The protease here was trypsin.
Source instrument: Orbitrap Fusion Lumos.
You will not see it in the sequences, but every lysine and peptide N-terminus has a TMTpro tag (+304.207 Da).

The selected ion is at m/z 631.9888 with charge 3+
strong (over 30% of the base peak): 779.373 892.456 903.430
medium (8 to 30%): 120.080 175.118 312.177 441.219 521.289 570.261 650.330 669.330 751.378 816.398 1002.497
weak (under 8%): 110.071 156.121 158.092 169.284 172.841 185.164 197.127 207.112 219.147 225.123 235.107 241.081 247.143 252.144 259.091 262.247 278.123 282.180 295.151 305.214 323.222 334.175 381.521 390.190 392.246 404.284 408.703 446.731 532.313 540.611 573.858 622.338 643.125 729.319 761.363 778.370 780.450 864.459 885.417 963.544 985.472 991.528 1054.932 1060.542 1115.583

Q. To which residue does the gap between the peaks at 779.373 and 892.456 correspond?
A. The gap is 113.083, which matches leucine or isoleucine (L/I), residue mass 113.084.

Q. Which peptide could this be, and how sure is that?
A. SEEEIVSFVEEHR 0.99

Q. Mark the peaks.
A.
175.118,y1
312.177,y2
441.219,y3
570.261,y4
669.330,y5
816.398,y6
408.703,y6(2+)
903.430,y7
1002.497,y8
1115.583,y9
392.246,b1
521.289,b2
650.330,b3
779.373,b4
892.456,b5
991.528,b6
158.092,y1-17
295.151,y2-17
885.417,y7-18
985.472,y8-17
761.363,b4-18
1060.542,b7-18
622.338,a3
751.378,a4
864.459,a5
207.112,SF-28 internal
219.147,FV-28 internal
235.107,SF internal
241.081,EE-18 internal
247.143,FV internal
259.091,EE internal
334.175,VSF internal
110.071,H immonium
120.080,F immonium
305.214,cleaved tag

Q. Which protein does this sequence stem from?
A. Calsequestrin-1 (Casq1, O09165), residues 248 to 260.